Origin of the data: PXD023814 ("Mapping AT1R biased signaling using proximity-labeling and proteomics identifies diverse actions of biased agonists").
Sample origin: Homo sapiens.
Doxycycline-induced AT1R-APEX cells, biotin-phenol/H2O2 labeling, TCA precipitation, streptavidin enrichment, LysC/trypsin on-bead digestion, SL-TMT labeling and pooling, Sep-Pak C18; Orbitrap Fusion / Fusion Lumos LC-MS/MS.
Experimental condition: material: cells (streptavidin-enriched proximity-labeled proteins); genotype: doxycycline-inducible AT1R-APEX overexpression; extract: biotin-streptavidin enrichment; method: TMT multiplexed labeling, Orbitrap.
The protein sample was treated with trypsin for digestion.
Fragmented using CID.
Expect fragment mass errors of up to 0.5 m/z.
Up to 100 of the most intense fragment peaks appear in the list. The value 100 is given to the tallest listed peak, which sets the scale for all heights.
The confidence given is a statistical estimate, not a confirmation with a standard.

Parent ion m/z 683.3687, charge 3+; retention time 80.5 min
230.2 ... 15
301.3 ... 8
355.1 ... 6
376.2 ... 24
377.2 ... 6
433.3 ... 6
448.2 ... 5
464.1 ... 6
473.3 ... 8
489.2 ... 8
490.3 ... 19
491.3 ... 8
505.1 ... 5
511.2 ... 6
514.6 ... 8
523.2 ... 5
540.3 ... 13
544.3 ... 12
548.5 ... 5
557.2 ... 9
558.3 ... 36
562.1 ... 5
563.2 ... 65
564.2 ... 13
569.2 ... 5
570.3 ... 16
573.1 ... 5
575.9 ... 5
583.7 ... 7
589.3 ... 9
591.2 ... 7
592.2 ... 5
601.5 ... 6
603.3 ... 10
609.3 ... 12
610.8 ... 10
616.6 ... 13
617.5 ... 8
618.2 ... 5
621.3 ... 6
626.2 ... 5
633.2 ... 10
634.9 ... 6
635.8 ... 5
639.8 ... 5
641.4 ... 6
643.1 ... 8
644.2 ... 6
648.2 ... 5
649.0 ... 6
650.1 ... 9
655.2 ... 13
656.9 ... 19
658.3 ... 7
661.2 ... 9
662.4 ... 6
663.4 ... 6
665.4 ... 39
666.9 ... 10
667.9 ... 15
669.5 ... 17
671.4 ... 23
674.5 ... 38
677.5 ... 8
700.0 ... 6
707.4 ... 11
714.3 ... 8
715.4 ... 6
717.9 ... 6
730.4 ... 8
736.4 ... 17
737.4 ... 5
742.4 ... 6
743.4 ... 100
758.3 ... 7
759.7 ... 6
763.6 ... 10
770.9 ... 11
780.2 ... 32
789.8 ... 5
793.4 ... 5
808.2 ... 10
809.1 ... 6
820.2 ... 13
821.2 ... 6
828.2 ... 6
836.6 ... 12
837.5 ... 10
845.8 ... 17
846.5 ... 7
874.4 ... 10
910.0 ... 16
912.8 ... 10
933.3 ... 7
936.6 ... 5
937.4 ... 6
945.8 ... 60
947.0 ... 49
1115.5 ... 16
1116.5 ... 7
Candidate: [TMT6plex]-AFDSGIIPMEFVNK[TMT6plex] with a sodium ion in place of a proton (+21.982 Da); the site is not settled (confidence 0.90)
Protein's organism: Homo sapiens
Peak identities: b1 (301.3) | y1 (376.2) | y1 isotope (377.2) | b2 (448.2) | y2 (490.3) | y2 isotope (491.3) | y7^2 (558.3) | b3 (563.2) | b3 isotope (564.2) | y3 (589.3) | b4 (650.1) | b10^2 (656.9) | y9^2 (671.4) | y10^2 (700.0) | b5 (707.4) | y4 (736.4) | y4 isotope (737.4) | y11^2 (743.4) | b12-H2O^2 (770.9) | b12^2 (780.2) | b6 (820.2) | b6 isotope (821.2) | y13^2 (874.4) | b7 (933.3) | y7 (1115.5) | y7 isotope (1116.5)